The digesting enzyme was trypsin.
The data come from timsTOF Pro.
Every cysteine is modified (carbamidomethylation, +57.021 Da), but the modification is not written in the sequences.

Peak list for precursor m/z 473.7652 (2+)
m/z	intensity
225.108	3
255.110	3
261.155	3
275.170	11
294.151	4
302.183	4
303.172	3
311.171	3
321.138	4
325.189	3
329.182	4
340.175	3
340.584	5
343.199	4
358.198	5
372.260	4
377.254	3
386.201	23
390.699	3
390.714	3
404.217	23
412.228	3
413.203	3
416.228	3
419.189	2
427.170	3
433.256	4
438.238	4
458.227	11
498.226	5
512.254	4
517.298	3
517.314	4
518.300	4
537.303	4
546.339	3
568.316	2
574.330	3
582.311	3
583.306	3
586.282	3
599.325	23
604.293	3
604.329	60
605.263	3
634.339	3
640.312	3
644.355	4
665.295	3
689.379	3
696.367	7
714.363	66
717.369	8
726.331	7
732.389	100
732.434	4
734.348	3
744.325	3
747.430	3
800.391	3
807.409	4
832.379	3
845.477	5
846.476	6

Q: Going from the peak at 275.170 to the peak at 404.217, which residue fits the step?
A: Subtraction gives 129.047, which matches the residue mass of glutamate (E) (129.043).

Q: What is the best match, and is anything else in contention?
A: TIQSIEGAK
Confidence in the match: 99%
Competing matches: none

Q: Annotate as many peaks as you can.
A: y3 at 275.170; y6-NH3^2 at 294.151; IQS-H2O internal at 311.171; b3-H2O at 325.189; IQS internal at 329.182; b3 at 343.199; y4-H2O at 386.201; y4 at 404.217; b4-NH3 at 413.203; QSIE internal at 458.227; y5 at 517.298; y6 at 604.329; y7 at 732.389; y8 at 845.477

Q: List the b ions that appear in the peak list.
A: b3.

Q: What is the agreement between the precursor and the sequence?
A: Calculated m/z 473.7638 implies an error of +2.9 ppm.